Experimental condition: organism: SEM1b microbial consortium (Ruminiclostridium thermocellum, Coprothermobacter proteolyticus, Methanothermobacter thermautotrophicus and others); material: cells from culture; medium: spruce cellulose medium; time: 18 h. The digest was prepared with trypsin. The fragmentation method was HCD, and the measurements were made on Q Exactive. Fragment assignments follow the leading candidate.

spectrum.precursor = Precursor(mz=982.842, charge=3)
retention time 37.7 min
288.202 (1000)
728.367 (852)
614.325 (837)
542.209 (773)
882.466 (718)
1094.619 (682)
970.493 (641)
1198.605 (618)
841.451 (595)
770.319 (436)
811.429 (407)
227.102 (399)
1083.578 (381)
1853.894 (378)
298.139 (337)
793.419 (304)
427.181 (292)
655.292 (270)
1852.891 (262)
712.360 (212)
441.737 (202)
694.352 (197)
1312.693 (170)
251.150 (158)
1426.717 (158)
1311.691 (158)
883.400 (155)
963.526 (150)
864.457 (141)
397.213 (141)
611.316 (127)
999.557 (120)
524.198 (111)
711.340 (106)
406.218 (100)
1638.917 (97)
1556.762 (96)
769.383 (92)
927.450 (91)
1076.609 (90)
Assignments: 288.20 is y2 | 614.33 is y5 | 728.37 is y6 | 841.45 is y7 | 970.49 is y8 | 1083.58 is y9 | 1198.61 is y10 | 1311.69 is y11 | 1426.72 is y12 | 1852.89 is y16 | 251.15 is b2 | 611.32 is b6 | 712.36 is b7 | 811.43 is b8 | 406.22 is b8++ | 882.47 is b9 | 441.74 is b9++ | 1094.62 is b11 | 711.34 is y6-NH3 | 769.38 is y13-H2O++ | 694.35 is b7-H2O | 793.42 is b8-H2O | 397.21 is b8-H2O++ | 864.46 is b9-H2O | 963.53 is b10-H2O | 1076.61 is b11-H2O | 227.10 is int(PE) | 298.14 is int(PEA) | 427.18 is int(PEAE) | 542.21 is int(PEAED) | 655.29 is int(PEAEDI) | 1312.69 is y11 isotope | 1853.89 is y16 isotope
Match: IHTSTATVAVLPEAEDIDIEINPNDIR, 98%
Modified residues: none; Backbone bonds with an ion: 15 of 26; Protein match: Peptide chain release factor 1 (prfA, A0A1H2R477); Position in protein: 195-221; Taxon: Tepidimicrobium xylanilyticum; Neutral mass: 2945.504 Da; Residues whose order the peaks leave open: I1-H2, T3-A6, V10-L11, P12-E15, P23-D25, I26-R27